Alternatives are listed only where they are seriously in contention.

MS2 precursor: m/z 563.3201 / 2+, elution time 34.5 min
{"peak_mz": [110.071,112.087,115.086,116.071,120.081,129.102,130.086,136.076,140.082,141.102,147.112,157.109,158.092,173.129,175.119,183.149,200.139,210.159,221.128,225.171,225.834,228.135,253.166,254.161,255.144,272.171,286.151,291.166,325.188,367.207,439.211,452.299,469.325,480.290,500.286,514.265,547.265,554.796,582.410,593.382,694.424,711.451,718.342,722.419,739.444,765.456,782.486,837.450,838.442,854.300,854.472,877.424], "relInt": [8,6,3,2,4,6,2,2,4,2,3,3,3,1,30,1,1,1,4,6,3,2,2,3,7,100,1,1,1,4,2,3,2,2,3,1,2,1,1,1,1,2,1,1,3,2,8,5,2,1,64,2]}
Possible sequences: {"RLNILEDPR": 0.90}
Mods: none
Theoretical neutral mass: 1124.6302 Da
Error: -4.0 ppm
Bond coverage: 3 of 8
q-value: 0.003
Protein match: Zinc finger protein neuro-d4 (DPF1, Q92782)
Species: Homo sapiens
Order taken from the database: R1-E6
Assigned peaks: 175.119 [y1], 272.171 [y2], 739.444 [b6], 854.472 [b7], 157.109 [y1-18], 158.092 [y1-17], 254.161 [y2-18], 255.144 [y2-17], 838.442 [y7-18], 253.166 [b2-17], 367.207 [b3-17], 480.290 [b4-17], 593.382 [b5-17], 722.419 [b6-17], 837.450 [b7-17], 711.451 [a6], 200.139 [int LN-28], 228.135 [int LN], 112.087 [imm. R-17]

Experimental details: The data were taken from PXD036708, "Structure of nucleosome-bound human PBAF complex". Sample organism: Homo sapiens. Structural study of the recombinant 13-subunit human PBAF chromatin remodeling complex bound to an in vitro acetylated nucleosome in the ADP-BeF3 state. Cross-linking mass spectrometry of the PBAF-nucleosome complex supported cryo-EM model building; the three runs are repeat injections of one cross-linked sample. Conditions of this sample: strain: Expi293F; material: purified recombinant PBAF complex bound to acetylated nucleosome; treatment: DSS cross-linking with ADP-BeF3. Cleaved with trypsin. The peptide ions were fragmented by HCD; the mass spectrometer was Q Exactive.